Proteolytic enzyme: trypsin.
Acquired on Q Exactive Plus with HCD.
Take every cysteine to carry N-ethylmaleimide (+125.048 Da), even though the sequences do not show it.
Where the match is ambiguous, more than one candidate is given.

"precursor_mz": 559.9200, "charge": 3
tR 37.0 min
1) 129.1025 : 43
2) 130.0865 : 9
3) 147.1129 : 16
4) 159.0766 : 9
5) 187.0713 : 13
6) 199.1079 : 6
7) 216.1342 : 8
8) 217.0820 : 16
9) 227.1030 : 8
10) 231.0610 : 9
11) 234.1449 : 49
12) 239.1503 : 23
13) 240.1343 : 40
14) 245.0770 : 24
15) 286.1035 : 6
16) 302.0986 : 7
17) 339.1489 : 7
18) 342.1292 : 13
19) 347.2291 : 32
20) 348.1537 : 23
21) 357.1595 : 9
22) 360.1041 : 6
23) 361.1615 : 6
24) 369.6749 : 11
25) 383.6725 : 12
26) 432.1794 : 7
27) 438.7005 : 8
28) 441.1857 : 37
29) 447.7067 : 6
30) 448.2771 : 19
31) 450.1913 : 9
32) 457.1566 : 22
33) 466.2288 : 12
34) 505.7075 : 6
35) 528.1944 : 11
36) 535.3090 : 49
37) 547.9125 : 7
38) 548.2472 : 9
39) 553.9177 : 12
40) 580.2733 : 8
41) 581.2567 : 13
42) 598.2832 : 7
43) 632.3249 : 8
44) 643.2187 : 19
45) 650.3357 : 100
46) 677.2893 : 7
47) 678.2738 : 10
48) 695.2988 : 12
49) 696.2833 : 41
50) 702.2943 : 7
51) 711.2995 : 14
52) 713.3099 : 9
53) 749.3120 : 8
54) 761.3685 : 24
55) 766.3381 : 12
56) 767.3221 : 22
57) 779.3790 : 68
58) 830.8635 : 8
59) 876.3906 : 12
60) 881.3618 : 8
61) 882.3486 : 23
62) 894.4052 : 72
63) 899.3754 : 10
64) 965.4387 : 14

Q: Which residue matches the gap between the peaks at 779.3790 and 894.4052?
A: gap=115.0262; residue=aspartate (D); residue mass=115.0269

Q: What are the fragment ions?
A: y6 at 650.3357; y8 at 894.4052; y7 at 779.3790; y2 at 234.1449; y5 at 535.3090; y1-H2O at 129.1025; b6-NH3 at 696.2833; b2-NH3 at 240.1343; b8-H2O^2 at 441.1857; y3 at 347.2291; y7-H2O at 761.3685; int. ED at 245.0770; b2-H2O at 239.1503; b6-H2O^2 at 348.1537; b8-NH3 at 882.3486; int. PEDD at 457.1566; b7-NH3 at 767.3221; y4 at 448.2771; int. PEDDAD at 643.2187; y1 at 147.1129; int. ED-CO at 217.0820; y9 at 965.4387; y13^2 at 711.2995; b5-NH3 at 581.2567; int. PED at 342.1292; int. DA at 187.0713; b4-NH3 at 466.2288; b6-H2O at 695.2988; b7-H2O^2 at 383.6725; precursor-H2O^3 at 553.9177; y8-H2O at 876.3906; int. PEDDA at 528.1944; b8 at 899.3754; int. DD at 231.0610; b6^2 at 357.1595; int. DA-CO at 159.0766; y1-NH3 at 130.0865; b8^2 at 450.1913; b6 at 713.3099; y6-H2O at 632.3249; int. PE at 227.1030; b5-H2O at 580.2733; y2-H2O at 216.1342; b8-H2O at 881.3618; y8-H2O^2 at 438.7005; b5 at 598.2832; y13-H2O^2 at 702.2943; int. DDA at 302.0986; y8^2 at 447.7067; int. PE-CO at 199.1079; int. EDD at 360.1041; b9-H2O^2 at 505.7075

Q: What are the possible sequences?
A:
1. QKPEDDADEDSTLSK [firm]

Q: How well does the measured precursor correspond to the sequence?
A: The calculated m/z comes out at 559.9198, for an error of +0.3 ppm.